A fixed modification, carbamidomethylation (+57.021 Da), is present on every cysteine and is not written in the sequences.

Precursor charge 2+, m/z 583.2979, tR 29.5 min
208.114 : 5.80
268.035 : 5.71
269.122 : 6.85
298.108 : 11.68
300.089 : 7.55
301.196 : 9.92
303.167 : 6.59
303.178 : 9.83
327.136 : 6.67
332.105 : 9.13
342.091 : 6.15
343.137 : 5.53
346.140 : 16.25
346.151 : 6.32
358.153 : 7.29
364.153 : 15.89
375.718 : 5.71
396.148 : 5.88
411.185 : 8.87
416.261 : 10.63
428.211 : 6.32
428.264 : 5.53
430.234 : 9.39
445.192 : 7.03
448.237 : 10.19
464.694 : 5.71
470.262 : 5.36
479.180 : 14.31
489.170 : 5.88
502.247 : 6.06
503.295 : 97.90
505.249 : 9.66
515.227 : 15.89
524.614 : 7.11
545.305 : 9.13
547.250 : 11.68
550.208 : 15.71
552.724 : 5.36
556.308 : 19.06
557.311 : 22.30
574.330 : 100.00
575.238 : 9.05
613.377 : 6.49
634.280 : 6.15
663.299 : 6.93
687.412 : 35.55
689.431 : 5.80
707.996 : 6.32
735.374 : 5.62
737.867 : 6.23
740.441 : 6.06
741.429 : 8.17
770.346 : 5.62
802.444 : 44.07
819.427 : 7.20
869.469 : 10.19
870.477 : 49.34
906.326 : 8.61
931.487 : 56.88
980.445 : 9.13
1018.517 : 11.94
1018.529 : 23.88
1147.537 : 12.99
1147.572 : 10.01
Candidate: FSEDLASLQR
Probability: 0.99
Chemical formula: C50H80N14O18 | Monoisotopic mass: 1164.5775 Da | Intensity explained: 49% | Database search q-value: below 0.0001 | Protein match: prephenate dehydrogenase (tyrC, Q57AR6) | Location: 255-264 | Observed mass: 1164.581 Da | Order not fixed by the main ion series: Q9-R10
Labelled peaks: 303.178 [y2]; 346.140 [b3-H2O]; 364.153 [b3]; 416.261 [y3]; 445.192 [SEDL internal]; 479.180 [b4]; 503.295 [y4]; 557.311 [y5-NH3]; 574.330 [y5]; 663.299 [b6]; 687.412 [y6]; 802.444 [y7]; 931.487 [y8]; 1018.517 [y9]

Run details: Taxonomy: Brucella abortus. Sample details: material: cell lysate; extract: Strep-tag affinity pull-down of MpcA (MagStrep XT beads). The peptides come from proteins digested with trypsin. MS/MS acquired on timsTOF Pro.